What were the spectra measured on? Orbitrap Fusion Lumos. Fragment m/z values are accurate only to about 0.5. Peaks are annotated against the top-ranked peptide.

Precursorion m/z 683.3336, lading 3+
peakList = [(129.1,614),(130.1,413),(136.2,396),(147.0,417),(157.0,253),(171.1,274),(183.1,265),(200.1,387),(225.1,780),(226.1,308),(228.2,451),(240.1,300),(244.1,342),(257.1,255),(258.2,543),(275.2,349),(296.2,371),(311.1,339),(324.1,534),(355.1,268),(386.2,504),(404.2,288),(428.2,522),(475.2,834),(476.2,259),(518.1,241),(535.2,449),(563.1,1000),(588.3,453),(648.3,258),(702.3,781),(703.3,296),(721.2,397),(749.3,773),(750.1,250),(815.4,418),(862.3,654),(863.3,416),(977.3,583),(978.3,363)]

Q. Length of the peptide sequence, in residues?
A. It has 17 residues.

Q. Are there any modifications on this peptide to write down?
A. Yes. Modification(s): ammonia loss on the N-terminus.

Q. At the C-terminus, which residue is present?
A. Lysine [K].

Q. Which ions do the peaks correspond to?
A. 147.0 [y1+], 183.1 [b2+], 257.1 [y2-H2O+], 275.2 [y2+], 311.1 [b3+], 404.2 [y3+], 475.2 [y4+], 476.2 [y4+ iso1], 563.1 [b5+], 588.3 [y5+], 702.3 [y6+], 703.3 [y6+ iso1], 749.3 [b6+], 750.1 [b6+ iso1], 815.4 [y7+], 862.3 [b7+], 863.3 [b7+ iso1], 977.3 [b8+], 978.3 [b8+ iso1]

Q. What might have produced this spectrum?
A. (-nh3)-QAQDHWLDQQLNIAEQK
Certainty: almost certain

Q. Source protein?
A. Serine/threonine-protein phosphatase CPPED1 (Cpped1, Q8BFS6), residues 179 to 195.

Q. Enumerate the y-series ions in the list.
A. y1, y2, y3, y4, y5, y6 and y7.